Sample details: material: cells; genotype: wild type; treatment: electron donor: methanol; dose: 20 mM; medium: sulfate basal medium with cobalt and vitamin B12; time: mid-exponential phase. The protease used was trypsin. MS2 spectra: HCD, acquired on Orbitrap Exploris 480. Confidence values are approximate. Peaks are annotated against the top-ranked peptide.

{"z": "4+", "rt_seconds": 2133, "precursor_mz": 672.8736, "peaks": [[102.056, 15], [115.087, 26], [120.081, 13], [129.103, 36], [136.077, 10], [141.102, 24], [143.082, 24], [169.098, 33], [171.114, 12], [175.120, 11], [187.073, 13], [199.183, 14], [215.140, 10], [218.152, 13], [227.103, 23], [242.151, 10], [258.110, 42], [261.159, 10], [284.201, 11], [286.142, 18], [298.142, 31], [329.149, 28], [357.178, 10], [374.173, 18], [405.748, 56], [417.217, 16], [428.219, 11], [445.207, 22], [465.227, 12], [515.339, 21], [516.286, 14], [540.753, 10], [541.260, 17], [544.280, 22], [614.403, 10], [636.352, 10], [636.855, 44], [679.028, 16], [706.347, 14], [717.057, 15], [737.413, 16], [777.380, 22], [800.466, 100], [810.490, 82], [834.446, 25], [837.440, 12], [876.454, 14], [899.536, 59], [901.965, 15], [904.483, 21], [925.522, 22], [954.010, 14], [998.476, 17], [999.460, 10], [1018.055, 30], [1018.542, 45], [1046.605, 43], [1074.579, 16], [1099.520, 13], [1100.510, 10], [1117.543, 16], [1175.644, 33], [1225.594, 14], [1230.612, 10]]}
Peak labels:
y7 810.490
y7²⁺ 405.748
b3 258.110
y1-H2O 129.103
y19²⁺ 1018.055
b4 329.149
a2 115.087
b2 143.082
y8 925.522
y16²⁺ 904.483
internal-DAV 286.142
y20²⁺ 1074.579
y19³⁺ 679.028
immonium E 102.056
y17²⁺ 954.010
b5 428.219
internal-AVL 284.201
y17³⁺ 636.352
internal-LGA 242.151
internal-ADAV 357.178
Assignment: AADAVLLGAVGGPKWDEIDPAIRPEK
Estimated probability: 90%
Molecular formula: C121H194N32O37
Mass error: +13.8 ppm
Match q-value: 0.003
Protein match: 3-isopropylmalate dehydrogenase (leuB, A0A4P6HS71)
Likely interfering peptide: APEFVEGVINLR, 2+, precursor 672.37. Ions: b2 169.098, y1 175.120, b3 298.142, b5 544.280, y5 614.403, y7 800.466, y8 899.536, y9 1046.605, y10 1175.644